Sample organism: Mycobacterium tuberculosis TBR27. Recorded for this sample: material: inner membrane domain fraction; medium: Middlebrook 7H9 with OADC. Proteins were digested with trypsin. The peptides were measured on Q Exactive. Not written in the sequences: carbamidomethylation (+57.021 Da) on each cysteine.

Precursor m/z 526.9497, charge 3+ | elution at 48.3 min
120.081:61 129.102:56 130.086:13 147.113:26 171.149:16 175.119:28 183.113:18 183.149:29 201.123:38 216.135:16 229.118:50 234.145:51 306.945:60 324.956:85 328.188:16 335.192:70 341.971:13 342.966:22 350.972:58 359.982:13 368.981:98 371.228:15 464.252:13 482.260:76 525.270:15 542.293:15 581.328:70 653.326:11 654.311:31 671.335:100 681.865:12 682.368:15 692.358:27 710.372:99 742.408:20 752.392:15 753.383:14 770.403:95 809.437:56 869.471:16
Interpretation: KLENGEVVEVFTSK
Confidence: 0.99
PTMs: none
Elemental formula: C70H115N17O24
Mass error: -1.8 ppm
Explained intensity: 70%
Bonds covered: 10 of 13
Protein's organism: Mycobacterium tuberculosis
Neutral mass: 1577.827 Da
Residues the ladder does not order: K1-E3, N4-G5
Peak labels:
120.081 61 immonium F
129.102 56 y1-H2O
130.086 13 y1-NH3
147.113 26 y1
171.149 16 ?
175.119 28 ?
183.113 18 ?
183.149 29 ?
201.123 38 EV-CO internal
216.135 16 y2-H2O
229.118 50 EV internal
234.145 51 y2
306.945 60 ?
324.956 85 ?
328.188 16 EVV internal
335.192 70 y3
341.971 13 ?
342.966 22 ?
350.972 58 ?
359.982 13 ?
368.981 98 ?
371.228 15 b3
464.252 13 y4-H2O
482.260 76 y4
525.270 15 b5-NH3
542.293 15 b5
581.328 70 y5
653.326 11 b6-H2O
654.311 31 b6-NH3
671.335 100 b6
681.865 12 ?
682.368 15 ?
692.358 27 y6-H2O
710.372 99 y6
742.408 20 a7
752.392 15 b7-H2O
753.383 14 b7-NH3
770.403 95 b7
809.437 56 y7
869.471 16 b8